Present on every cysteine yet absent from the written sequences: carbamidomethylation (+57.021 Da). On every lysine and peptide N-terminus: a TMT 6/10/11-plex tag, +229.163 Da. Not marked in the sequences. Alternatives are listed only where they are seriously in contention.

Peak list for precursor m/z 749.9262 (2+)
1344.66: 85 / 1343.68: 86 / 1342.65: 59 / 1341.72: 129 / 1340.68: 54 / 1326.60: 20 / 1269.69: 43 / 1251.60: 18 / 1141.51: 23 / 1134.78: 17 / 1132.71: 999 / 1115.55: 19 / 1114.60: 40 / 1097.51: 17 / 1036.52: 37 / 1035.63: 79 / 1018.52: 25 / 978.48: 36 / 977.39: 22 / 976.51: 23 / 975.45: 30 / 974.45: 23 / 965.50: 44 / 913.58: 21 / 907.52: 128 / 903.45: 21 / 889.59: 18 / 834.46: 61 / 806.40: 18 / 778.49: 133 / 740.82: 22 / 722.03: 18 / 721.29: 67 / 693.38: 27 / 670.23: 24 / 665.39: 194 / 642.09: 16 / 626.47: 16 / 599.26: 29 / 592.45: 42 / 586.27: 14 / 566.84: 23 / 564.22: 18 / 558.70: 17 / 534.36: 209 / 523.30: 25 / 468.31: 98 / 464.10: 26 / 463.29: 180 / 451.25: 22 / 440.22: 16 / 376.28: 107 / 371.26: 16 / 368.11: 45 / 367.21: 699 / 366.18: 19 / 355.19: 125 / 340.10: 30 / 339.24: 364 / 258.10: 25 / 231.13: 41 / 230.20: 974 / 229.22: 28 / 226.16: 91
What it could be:
#1 HPQELMASK, probability 99%
Modified residues: only the fixed ones
Formula: C60[13C]8H113N15[15N]2O18S
Calculated monoisotopic mass: 1497.8379 Da
Explained intensity: 59%
Bonds covered: 8 of 8
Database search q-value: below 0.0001
From protein: Pyrethroid hydrolase Ces2e (Ces2e, Q8BK48)
Residues: 322-330
Neutral mass: 1497.838 Da
Annotated peaks: 339.24 is a(1); 367.21 is b(1); 368.11 is b(1) isotope; 376.28 is y(1); 463.29 is y(2); 464.10 is y(2) isotope; 534.36 is y(3); 566.84 is y(8)++; 592.45 is b(3); 665.39 is y(4); 693.38 is a(4); 721.29 is b(4); 740.82 is precursor-H2O++; 778.49 is y(5); 834.46 is b(5); 907.52 is y(6); 965.50 is b(6); 1035.63 is y(7); 1036.52 is b(7); 1114.60 is y(8)-H2O; 1132.71 is y(8)

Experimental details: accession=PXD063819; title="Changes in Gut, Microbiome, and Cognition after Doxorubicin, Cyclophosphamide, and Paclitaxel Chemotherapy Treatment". The biological source of the sample is Mus musculus. The proteins had been digested by trypsin. Acquisition instrument: Orbitrap Eclipse. Low-resolution MS/MS; allow 0.5 m/z on fragment masses.